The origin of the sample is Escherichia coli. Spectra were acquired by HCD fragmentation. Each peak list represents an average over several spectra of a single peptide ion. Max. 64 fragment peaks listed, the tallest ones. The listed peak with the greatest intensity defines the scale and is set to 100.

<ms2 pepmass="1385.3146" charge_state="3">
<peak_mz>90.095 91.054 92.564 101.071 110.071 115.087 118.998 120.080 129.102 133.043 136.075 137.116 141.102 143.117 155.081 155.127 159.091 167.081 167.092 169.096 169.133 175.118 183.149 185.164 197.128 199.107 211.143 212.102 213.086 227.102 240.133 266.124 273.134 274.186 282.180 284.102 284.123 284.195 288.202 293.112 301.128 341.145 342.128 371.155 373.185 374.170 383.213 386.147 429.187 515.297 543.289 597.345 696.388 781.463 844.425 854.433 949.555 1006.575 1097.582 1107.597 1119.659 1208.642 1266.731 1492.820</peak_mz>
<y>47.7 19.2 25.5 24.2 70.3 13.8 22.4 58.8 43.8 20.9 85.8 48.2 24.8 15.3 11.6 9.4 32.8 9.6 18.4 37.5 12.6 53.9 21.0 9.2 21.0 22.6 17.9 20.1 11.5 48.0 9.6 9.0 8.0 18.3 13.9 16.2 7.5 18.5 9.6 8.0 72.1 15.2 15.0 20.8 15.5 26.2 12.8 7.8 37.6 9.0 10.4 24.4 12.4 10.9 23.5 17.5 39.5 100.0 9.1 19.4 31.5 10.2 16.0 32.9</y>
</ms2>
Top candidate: YHQFSGCINC(+57.02)GLC(+57.02)YAAC(+57.02)PQFGLNPEFIGPAAITLAHR
Confidence: 90%
Monoisotopic mass: 4152.9219 Da; Cleavages seen: 11 of 36; Species: Escherichia coli; Residues the ladder does not order: Y1-H2, F4-N23, P24-E25, P29-A30, A31-I32, T33-L34, A35-H36
Ion assignments: Imm-Q (101.071), Imm-H (110.071), Imm-F (120.080), Imm-C(cam) (133.043), Imm-Y (136.075), internal-PA-28 (141.102), internal-GP (155.081), internal-PA (169.096), y1 (175.118), internal-PE-28 (199.107), internal-NP (212.102), internal-PE (227.102), internal-PAA (240.133), internal-HQ (266.124), a2 (273.134), b2 (301.128), internal-NPE (341.145), internal-PQF (373.185), internal-PEF (374.170), y3 (383.213), internal-C(+57.02)PQ (386.147), b3 (429.187), internal-PQFGL (543.289), y5 (597.345), y7 (781.463), y9 (949.555), y10 (1006.575), y11 (1119.659), y12 (1266.731), y14 (1492.820)